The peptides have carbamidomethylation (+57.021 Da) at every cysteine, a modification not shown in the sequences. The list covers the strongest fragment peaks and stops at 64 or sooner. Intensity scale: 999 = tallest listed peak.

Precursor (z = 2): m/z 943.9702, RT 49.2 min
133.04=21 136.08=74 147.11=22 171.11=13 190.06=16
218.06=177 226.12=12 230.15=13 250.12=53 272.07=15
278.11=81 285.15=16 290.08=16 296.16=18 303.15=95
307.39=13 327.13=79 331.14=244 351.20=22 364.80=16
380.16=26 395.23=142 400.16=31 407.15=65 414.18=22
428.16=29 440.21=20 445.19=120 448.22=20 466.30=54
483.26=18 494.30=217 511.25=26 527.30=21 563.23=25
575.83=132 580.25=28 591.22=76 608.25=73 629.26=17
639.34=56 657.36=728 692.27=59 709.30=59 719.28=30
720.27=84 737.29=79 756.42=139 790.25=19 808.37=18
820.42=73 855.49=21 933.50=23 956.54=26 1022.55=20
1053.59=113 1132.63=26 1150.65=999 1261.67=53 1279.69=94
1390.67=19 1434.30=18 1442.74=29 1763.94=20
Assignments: y1+ 147.11; y7+ 657.36; y8+ 756.42; y9+ 855.49; y10+ 956.54; y11+ 1053.59; y11++ 527.30; y12+ 1150.65; y12++ 575.83; y13+ 1279.69; y14+ 1442.74; b2+ 218.06; b3+ 331.14; b4+ 445.19; b5+ 608.25; b6+ 737.29; y7-H2O+ 639.34; y12-H2O+ 1132.63; y13-H2O+ 1261.67; b4-NH3+ 428.16; b5-NH3+ 591.22; b6-H2O+ 719.28; b6-NH3+ 720.27; a1+ 133.04; a2+ 190.06; a3+ 303.15; a5+ 580.25; a6+ 709.30; internal GI 171.11; internal NY-CO 250.12; internal NY 278.11; internal GIN 285.15; internal PPT 296.16; internal PGGD 327.13; internal PPTV 395.23; internal NYQ(deam) 407.15; internal PGGDL 440.21; internal GINY 448.22; internal PPTVV 494.30; internal PGGDLA 511.25; Imm-Y 136.08
Candidate: CGINYQ(deam)PPTVVPGGDLAK
Conf.: 99%
Modified residues: deamidation on Q6
Theoretical neutral mass: 1885.9244 Da
Precursor mass error: +0.8 ppm
Bonds covered: 11 of 17
Order not fixed by the main ion series: C1-G2, P12-A17

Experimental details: Cleavage enzyme: trypsin. For these measurements the instrument was Q Exactive HF.